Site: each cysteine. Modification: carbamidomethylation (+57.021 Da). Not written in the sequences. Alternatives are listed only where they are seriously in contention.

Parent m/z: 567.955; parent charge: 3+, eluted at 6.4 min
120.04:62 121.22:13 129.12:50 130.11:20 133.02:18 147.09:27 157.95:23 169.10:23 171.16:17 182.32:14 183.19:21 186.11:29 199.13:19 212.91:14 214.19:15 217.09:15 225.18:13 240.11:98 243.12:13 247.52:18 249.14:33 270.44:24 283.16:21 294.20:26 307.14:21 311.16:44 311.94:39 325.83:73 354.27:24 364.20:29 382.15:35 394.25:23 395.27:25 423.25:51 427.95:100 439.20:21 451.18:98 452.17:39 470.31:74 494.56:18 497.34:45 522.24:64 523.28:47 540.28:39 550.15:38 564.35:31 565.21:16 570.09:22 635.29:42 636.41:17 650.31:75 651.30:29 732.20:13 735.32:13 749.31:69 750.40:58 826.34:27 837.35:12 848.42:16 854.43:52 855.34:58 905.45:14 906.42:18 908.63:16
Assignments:
147.09,y1 +K
307.14,y2 +C
364.20,y3 +G
451.18,y4 +S
564.35,y5 +I
635.29,y6 +A
749.31,y7 +N
848.42,y8 +V
905.45,y9 +G
294.20,b2 +RH
423.25,b3 +E
522.24,b4 +V
650.31,b5 +Q
325.83,b5 2+
854.43,b7 +FG
427.95,b7 2+
570.09,b10 2+ +VNA
395.27,a3
129.12,a1 or y1-H2O
120.04,F immonium
452.17,y4 13C
636.41,y6 13C
651.30,b5 13C
Interpretation: RHEVQFGVNAISGCK (confidence 99%)
PTMs: only the fixed ones
Elemental formula: C72H116N24O22S
Calculated monoisotopic mass: 1700.8417 Da
Share of listed intensity explained: 48%
Bond coverage: 13 of 14
Neutral mass: 1700.843 Da
Residues the ladder does not order: R1-H2

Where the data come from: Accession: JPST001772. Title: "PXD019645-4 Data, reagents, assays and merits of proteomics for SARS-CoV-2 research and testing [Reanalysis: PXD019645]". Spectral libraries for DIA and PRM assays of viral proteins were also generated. Digested with trypsin. Instrument: Orbitrap Fusion Lumos. Fragment masses are of low resolution, good to about 0.5 m/z.